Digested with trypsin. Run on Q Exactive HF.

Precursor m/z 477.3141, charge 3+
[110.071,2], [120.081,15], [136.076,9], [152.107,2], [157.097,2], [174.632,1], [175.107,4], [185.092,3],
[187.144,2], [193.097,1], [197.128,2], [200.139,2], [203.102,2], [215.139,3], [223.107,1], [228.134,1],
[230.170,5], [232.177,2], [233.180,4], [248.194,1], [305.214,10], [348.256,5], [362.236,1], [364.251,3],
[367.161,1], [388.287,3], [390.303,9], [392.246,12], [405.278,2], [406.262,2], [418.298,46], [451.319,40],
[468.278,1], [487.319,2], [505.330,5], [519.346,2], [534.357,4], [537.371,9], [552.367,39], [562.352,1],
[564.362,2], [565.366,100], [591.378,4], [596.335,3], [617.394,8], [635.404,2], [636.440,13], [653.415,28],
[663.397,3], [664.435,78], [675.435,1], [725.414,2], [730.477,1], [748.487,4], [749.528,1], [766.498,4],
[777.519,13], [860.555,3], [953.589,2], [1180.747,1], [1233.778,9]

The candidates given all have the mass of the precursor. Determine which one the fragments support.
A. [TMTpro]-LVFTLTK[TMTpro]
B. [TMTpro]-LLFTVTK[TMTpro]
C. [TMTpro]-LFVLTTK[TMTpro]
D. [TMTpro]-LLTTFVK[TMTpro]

Choice C ([TMTpro]-LFVLTTK[TMTpro]). How many b and y ions does each candidate match? 5 for A, 3 for B, 8 for C and 2 for D.

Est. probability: 99%
Fragment assignments: 120.08 immonium F | 175.11 internal TT-CO | 185.09 internal TT-H2O | 187.14 internal LT-CO | 197.13 internal LT-H2O | 203.10 internal TT | 215.14 internal LT | 305.21 cleaved tag | 390.30 a1 | 418.30 b1 | 451.32 y1 | 534.36 y2-H2O | 537.37 a2 | 552.37 y2 | 565.37 b2 | 635.40 y3-H2O | 636.44 a3 | 653.42 y3 | 664.44 b3 | 748.49 y4-H2O | 749.53 a4 | 766.50 y4 | 777.52 b4 | 860.56 b5-H2O